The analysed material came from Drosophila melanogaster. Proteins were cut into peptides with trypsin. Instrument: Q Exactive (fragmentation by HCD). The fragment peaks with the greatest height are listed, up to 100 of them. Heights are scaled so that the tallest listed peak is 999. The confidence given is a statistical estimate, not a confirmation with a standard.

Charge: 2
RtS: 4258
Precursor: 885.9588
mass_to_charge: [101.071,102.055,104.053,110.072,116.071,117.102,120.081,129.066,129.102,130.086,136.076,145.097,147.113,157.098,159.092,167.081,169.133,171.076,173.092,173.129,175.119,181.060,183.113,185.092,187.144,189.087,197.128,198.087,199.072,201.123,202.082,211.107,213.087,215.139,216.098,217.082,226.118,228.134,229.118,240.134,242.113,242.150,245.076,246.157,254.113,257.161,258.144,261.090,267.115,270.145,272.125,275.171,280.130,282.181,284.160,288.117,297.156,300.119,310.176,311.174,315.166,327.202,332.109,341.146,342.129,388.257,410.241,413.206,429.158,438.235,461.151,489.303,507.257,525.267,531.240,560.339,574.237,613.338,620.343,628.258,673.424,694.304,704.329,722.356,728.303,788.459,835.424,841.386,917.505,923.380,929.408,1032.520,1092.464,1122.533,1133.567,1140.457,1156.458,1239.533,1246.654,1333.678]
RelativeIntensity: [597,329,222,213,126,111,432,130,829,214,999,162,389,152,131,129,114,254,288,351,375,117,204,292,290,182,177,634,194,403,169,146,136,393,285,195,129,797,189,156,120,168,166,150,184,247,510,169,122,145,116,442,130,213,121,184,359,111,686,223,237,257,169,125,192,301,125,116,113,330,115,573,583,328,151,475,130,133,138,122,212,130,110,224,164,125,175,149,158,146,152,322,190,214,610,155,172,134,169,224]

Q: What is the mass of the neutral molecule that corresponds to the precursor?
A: The m/z less the proton mass (1.00728), all multiplied by 2, is 1769.903 Da.

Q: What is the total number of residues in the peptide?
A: Its length is 16 residues.

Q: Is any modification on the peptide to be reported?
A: Yes, the peptide bears cyclisation to pyroglutamate on the N-terminus.

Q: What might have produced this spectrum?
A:
* (pyro)-QVVQSLTDEDIATIQK - 0.99

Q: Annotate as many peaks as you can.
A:
m/z 147.113: y1
m/z 275.171: y2
m/z 388.257: y3
m/z 489.303: y4
m/z 560.339: y5
m/z 673.424: y6
m/z 788.459: y7
m/z 1032.520: y9
m/z 1133.567: y10
m/z 1246.654: y11
m/z 1333.678: y12
m/z 211.107: b2
m/z 310.176: b3
m/z 438.235: b4
m/z 525.267: b5
m/z 129.102: y1-H2O
m/z 130.086: y1-NH3
m/z 257.161: y2-H2O
m/z 258.144: y2-NH3
m/z 507.257: b5-H2O
m/z 620.343: b6-H2O
m/z 183.113: a2
m/z 282.181: a3
m/z 410.241: a4
m/z 297.156: internal-VQS-H2O
m/z 315.166: internal-VQS
m/z 327.202: internal-VVQ
m/z 461.151: internal-TDED
m/z 101.071: immonium Q
m/z 102.055: immonium E

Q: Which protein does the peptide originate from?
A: DNA replication licensing factor Mcm2 (Mcm2, P49735), residues 436 to 451.

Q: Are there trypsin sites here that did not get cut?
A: It has none.

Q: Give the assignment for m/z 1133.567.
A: m/z 1133.567 = y10; the last 10 residues (TDEDIATIQK), charge 1+.